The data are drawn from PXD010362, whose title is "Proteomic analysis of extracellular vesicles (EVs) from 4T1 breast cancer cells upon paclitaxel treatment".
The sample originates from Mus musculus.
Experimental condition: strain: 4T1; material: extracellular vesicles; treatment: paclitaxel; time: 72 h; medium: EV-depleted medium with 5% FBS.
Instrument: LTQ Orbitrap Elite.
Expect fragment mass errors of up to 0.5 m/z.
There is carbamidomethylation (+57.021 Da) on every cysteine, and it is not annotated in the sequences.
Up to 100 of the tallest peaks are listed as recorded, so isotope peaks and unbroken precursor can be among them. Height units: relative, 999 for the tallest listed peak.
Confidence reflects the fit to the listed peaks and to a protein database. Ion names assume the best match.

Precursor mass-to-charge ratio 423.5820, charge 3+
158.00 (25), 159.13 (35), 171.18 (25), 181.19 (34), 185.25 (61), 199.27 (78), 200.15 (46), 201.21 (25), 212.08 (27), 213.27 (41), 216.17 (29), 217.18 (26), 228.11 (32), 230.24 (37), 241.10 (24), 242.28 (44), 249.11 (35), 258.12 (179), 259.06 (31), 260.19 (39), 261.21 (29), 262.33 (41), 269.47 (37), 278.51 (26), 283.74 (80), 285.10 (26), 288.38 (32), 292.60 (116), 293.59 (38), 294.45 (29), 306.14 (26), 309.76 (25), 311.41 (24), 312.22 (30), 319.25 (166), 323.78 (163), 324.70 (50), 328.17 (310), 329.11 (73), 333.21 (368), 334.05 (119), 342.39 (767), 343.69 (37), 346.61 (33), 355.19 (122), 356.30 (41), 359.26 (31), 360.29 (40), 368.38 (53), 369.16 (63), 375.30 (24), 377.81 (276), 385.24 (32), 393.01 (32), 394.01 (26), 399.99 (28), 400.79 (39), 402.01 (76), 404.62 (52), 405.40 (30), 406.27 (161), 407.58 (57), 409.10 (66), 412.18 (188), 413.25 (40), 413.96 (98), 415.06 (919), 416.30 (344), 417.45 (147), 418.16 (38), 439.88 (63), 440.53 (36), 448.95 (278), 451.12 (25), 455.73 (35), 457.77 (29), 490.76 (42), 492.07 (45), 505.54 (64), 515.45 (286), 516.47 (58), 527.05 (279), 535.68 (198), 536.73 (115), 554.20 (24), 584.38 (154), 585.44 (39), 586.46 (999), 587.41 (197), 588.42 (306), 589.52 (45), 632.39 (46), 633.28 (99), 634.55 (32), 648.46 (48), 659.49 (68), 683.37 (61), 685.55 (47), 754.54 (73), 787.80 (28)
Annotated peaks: y6(2+) 328.17, y10(2+) 535.68, b3 415.06, y10-H2O(2+) 527.05, b7-H2O(2+) 412.18, a2 or b4(2+) 258.12
First choice: [Acetyl]-RSEVTLLVGPR
ID confidence: unlikely
Other possibilities: none found
Observed mass: 1267.724 Da